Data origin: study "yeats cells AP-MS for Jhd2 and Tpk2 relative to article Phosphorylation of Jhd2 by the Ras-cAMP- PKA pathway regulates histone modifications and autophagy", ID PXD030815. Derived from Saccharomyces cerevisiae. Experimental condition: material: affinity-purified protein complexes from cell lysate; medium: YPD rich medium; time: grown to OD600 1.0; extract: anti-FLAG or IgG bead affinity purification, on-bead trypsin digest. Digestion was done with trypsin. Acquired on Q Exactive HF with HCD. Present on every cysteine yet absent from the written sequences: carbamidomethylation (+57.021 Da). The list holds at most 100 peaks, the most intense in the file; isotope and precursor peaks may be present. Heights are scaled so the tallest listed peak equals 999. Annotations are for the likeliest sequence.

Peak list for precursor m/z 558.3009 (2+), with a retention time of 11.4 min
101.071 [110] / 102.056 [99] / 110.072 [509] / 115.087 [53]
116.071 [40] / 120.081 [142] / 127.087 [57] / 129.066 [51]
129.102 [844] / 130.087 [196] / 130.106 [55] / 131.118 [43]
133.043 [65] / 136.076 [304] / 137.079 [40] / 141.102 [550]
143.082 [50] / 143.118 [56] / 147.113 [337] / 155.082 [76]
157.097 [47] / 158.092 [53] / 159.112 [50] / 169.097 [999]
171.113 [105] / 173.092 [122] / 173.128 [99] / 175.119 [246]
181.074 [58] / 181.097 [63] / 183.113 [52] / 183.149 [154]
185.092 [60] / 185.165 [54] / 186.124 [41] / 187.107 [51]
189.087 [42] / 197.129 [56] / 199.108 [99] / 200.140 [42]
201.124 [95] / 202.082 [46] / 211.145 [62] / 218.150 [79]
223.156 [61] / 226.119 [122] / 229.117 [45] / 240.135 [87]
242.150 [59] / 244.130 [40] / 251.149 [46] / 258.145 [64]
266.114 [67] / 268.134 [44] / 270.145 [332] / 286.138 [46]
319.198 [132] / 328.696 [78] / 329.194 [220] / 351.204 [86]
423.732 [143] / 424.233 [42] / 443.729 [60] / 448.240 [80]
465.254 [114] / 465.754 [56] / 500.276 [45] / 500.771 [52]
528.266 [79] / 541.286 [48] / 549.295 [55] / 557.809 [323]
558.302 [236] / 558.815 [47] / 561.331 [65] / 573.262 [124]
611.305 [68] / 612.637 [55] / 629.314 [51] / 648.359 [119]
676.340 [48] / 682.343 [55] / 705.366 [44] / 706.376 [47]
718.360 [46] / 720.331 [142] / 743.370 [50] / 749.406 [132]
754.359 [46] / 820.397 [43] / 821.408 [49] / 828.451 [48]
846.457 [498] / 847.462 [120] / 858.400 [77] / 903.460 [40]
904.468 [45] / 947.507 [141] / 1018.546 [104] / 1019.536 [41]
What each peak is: 147.113 y_1 | 218.150 y_2 | 319.198 y_3 | 448.240 y_4 | 561.331 y_5 | 648.359 y_6 | 749.406 y_7 | 846.457 y_8 | 423.732 y_8^2+ | 947.507 y_9 | 1018.546 y_10 | 169.097 b_2 | 270.145 b_3 | 129.102 y_1-H2O | 130.087 y_1-NH3 | 200.140 y_2-H2O | 201.124 y_2-NH3 | 828.451 y_8-H2O | 465.254 y_9-H2O^2+ | 500.771 y_10-H2O^2+ | 141.102 a_2 | 242.150 a_3 | 549.295 prec-H2O^2+ | 558.302 prec^2+ | 286.138 int PTS | 528.266 int PTSLE | 629.314 int PTSLET | 102.056 imm(E) | 130.106 y_1-H2O isotope | 424.233 y_8^2+ isotope | 465.754 y_9-H2O^2+ isotope | 847.462 y_8 isotope
Candidate peptides:
#1 PATPTSLETAK (confidence 99%)
Modifications: none; Calculated mass: 1114.5870 Da; Error: +0.2 ppm; Matched intensity: 51%; Cleavages seen: 10 of 10; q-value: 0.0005; Species: Saccharomyces cerevisiae; Peptide ends: one end was not made by the enzyme; Order not shown by the fragments: none